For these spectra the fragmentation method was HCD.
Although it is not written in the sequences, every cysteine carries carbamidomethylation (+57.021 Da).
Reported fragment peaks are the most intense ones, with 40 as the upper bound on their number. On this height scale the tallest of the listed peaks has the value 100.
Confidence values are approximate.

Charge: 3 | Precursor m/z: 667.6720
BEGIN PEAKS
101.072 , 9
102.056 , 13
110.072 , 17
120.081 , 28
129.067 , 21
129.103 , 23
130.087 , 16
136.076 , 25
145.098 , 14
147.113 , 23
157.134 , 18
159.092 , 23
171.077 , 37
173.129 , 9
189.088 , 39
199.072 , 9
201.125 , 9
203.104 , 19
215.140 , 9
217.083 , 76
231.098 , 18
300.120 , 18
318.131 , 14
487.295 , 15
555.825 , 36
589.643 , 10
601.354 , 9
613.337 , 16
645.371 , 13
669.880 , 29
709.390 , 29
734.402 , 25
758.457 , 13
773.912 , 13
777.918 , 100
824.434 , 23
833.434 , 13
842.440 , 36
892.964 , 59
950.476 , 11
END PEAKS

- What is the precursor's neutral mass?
  A neutral mass of 1999.994 Da follows from (m/z − 1.00728) × 3.

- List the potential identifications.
  TDTESELDLISRLSREH, almost certain, 99%

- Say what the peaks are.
  - 102.056: Imm-E
- 110.072: Imm-H
- 173.129: int. IS-CO
- 189.088: a2
- 199.072: b2-H2O
- 201.125: int. IS
- 203.104: int. TE-CO
- 217.083: b2
- 231.098: int. TE
- 300.120: b3-H2O
- 318.131: b3
- 555.825: y9++
- 613.337: y10++
- 669.880: y11++
- 734.402: y12++
- 777.918: y13++
- 833.434: y14-H2O++
- 842.440: y14++
- 892.964: y15++
- 950.476: y16++

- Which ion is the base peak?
  The identity of the m/z 777.918 peak is y13++: the last 13 residues (SELDLISRLSREH), charge 2+.

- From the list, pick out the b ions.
  b2 and b3.

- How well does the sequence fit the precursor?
  The calculated m/z is 667.6676, so the error is +6.5 ppm.

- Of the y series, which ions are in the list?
  y9, y10, y11, y12, y13, y14, y15 and y16.